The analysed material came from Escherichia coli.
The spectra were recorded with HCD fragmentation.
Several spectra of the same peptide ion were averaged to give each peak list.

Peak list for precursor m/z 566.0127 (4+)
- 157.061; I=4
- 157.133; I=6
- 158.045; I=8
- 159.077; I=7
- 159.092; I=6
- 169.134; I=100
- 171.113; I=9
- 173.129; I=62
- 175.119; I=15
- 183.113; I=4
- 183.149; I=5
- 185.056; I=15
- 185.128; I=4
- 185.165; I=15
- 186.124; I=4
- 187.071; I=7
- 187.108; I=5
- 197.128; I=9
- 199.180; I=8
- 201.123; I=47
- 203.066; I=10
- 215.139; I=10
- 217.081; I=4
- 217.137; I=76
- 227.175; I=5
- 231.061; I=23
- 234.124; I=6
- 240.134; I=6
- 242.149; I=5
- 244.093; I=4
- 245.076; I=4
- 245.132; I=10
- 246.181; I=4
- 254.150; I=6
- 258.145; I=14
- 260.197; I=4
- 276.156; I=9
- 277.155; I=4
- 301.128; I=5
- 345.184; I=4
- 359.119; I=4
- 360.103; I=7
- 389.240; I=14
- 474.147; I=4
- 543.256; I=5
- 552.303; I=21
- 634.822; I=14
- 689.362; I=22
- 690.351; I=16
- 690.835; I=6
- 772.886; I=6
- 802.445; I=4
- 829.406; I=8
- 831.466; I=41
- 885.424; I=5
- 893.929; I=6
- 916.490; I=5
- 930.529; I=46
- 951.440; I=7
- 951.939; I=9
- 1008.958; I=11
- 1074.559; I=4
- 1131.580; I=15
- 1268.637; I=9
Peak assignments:
276.156: y2 +EK
389.240: y3 +L
552.303: y4 +Y
689.362: y5 +H
345.184: y5 2+
802.445: y6 +I
916.490: y7 +N
1074.559: y9 +GT
1131.580: y10 +G
1268.637: y11 +H
634.822: y11 2+
829.406: y14 2+ +NFQ
893.929: y15 2+ +E
951.440: y16 2+ +D
1008.958: y17 2+ +N(+0.98)
245.132: b2 +IM
258.145: y2-H2O
885.424: y15-NH3 2+
217.137: a2
359.119: DEN internal
360.103: N(+0.98)DE internal
474.147: N(+0.98)DEN internal
543.256: HYLE internal
277.155: y2 13C
951.939: y16 2+ 13C
Proposed peptides:
- IMN(+0.98)DENFQHGGTNIHYLEK: 90%
- IMNDEN(+0.98)FQHGGTNIHYLEK: 10%
Same sequence; the site is what is uncertain.
Modifications: deamidation on N3 | Formula: C98H145N27O33S | Calculated mass: 2260.0219 Da | Intensity explained: 35% | Bond coverage: 13 of 18 | Taxon: Escherichia coli | Stretches of unproven order: I1-M2, N6-Q8, G11-T12, E18-K19